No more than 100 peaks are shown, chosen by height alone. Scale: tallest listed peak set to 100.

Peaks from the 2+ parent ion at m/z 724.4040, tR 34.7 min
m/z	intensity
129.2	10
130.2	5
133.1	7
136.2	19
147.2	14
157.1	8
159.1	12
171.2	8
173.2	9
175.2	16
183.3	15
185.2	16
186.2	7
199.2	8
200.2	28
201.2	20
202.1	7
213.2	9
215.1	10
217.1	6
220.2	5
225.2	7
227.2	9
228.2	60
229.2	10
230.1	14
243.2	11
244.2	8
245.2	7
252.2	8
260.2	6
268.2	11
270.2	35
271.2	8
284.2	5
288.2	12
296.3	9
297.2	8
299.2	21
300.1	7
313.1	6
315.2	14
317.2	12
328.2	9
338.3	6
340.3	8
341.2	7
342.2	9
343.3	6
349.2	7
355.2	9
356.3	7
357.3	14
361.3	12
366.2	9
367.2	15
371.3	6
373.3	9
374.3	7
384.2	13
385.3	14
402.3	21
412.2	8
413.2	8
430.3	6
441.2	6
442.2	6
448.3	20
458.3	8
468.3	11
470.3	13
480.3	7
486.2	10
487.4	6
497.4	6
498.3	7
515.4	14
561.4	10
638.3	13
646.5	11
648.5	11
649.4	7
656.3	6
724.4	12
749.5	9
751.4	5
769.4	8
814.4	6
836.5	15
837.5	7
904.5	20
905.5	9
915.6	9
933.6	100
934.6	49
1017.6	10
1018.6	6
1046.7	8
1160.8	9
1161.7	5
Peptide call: SSINLPSTSLSTLK - 0.99
Formula: C62H110N16O23
Calculated mass: 1446.7930 Da
Matched intensity: 38%
Bonds covered: 11 of 13
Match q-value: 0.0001
Taxon: Apis mellifera
Precursor neutral mass: 1446.793 Da
Order taken from the database: T12-L13
Peak identities: y(1) at 147.2, y(3) at 361.3, y(4) at 448.3, y(5) at 561.4, y(6) at 648.5, y(7) at 749.5, y(8) at 836.5, y(9) at 933.6, y(10) at 1046.7, y(11) at 1160.8, b(2) at 175.2, b(3) at 288.2, b(4) at 402.3, b(5) at 515.4, y(1)-H2O at 129.2, y(2)-NH3 at 243.2, y(4)-H2O at 430.3, y(9)-H2O at 915.6, b(2)-H2O at 157.1, b(3)-H2O at 270.2, b(4)-H2O at 384.2, b(4)-NH3 at 385.3, b(5)-H2O at 497.4, b(5)-NH3 at 498.3, y(8) isotope at 837.5, y(9) isotope at 934.6, y(11) isotope at 1161.7

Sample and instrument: Sample species: Apis mellifera. Recorded for this sample: material: hemocytes; extract: cell-surface tryptic shaving peptides. The peptides result from digestion with trypsin. Data were collected with HCD fragmentation on Orbitrap Exploris 240. Fragment tolerance: 0.5 m/z.